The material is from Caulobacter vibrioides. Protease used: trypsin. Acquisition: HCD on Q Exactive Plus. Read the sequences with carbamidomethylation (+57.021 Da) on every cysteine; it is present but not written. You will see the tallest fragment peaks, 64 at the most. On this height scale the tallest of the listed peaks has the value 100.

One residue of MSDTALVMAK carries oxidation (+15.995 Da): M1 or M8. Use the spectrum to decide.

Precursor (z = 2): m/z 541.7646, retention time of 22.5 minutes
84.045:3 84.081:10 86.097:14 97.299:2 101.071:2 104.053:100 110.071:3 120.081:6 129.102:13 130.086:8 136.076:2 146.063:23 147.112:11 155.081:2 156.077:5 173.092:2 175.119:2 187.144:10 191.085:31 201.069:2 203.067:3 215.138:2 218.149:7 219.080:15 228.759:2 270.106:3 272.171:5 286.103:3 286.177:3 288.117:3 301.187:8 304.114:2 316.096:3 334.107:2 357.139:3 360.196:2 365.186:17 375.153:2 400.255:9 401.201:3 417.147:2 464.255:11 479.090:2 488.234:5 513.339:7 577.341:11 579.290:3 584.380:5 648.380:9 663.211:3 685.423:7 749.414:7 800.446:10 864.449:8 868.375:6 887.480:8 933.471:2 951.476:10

Modified at M8: MSDTALVM(ox)AK. With the modification on M8 there is a fit to b2 at 219.080, y3 at 365.186 and y5 at 577.341; with it on M1 there is not.

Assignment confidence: 99%
Matched peaks:
Imm-M: 104.053
a2: 191.085
y3: 365.186
b2: 219.080
Imm-L/I: 86.097
y1-18: 129.102
y5: 577.341
y4: 464.255
y1: 147.112
y9: 951.476
Imm-K-17: 84.081
y6: 648.380
y4-64: 400.255
y9-64: 887.480
y3-64: 301.187
y1-17: 130.086
y8: 864.449
y5-64: 513.339
y2: 218.149
y7: 749.414
y7-64: 685.423
y6-64: 584.380
b3-18: 316.096
SDT-18 internal: 286.103
DTAL internal: 401.201
SD internal: 203.067
TAL internal: 286.177
DTA internal: 288.117
DTA-18 internal: 270.106
y9-18: 933.471
SDT internal: 304.114
TA-18 internal: 155.081
SDTA internal: 375.153
TA internal: 173.092
b3: 334.107
b2-18: 201.069
b4-18: 417.147
LVM(ox) internal: 360.196